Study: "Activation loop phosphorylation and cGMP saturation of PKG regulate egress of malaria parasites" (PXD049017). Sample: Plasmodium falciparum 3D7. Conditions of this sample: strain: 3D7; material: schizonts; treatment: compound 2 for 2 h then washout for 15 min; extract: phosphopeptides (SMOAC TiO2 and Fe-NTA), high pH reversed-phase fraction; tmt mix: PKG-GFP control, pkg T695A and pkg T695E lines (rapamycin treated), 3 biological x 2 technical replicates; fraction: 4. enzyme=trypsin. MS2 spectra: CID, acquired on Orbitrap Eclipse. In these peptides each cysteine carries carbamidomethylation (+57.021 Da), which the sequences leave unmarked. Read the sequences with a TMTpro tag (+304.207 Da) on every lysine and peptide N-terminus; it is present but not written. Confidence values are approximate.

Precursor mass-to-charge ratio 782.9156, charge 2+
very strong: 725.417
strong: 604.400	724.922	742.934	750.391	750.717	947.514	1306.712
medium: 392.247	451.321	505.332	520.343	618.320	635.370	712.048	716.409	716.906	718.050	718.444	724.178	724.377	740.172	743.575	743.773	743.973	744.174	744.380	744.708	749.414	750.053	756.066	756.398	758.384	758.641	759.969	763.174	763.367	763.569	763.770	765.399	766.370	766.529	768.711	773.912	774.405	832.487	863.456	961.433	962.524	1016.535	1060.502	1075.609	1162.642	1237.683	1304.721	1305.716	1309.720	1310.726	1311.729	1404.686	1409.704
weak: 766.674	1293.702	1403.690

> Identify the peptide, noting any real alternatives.
SLVNNDS[+79.9663]K
ID confidence: 99%

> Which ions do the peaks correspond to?
| m/z | ion |
|---|---|
| 451.32 | y1 |
| 618.32 | y2 |
| 961.43 | y5 |
| 1060.50 | y6 |
| 392.25 | b1 |
| 505.33 | b2 |
| 604.40 | b3 |
| 718.44 | b4 |
| 832.49 | b5 |
| 947.51 | b6 |
| 520.34 | y2-H3PO4 |
| 635.37 | y3-H3PO4 |
| 749.41 | y4-H3PO4 |
| 863.46 | y5-H3PO4 |
| 962.52 | y6-H3PO4 |
| 1075.61 | y7-H3PO4 |
| 1016.54 | b7-H3PO4 |
| 773.91 | prec-H2O²⁺ |
| 774.41 | prec-NH3²⁺ |